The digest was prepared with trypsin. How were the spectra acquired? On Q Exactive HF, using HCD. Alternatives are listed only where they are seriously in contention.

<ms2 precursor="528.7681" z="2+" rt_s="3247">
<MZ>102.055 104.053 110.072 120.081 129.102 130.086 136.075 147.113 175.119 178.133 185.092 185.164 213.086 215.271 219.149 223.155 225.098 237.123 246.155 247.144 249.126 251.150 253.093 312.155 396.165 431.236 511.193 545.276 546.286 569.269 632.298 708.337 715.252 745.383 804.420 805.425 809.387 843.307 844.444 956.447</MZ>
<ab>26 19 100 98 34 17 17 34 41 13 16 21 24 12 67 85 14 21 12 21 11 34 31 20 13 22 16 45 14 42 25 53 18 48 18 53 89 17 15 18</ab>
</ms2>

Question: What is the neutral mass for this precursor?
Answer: Result 1055.522 Da; calc: (m/z − 1.00728) × 2.

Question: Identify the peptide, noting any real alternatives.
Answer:
1. DPVLEQEAR 90%

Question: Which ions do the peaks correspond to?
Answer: 102.055 imm E | 175.119 y1 | 185.092 a2 | 213.086 b2 | 246.155 y2 | 312.155 b3 | 632.298 y5 | 745.383 y6 | 844.444 y7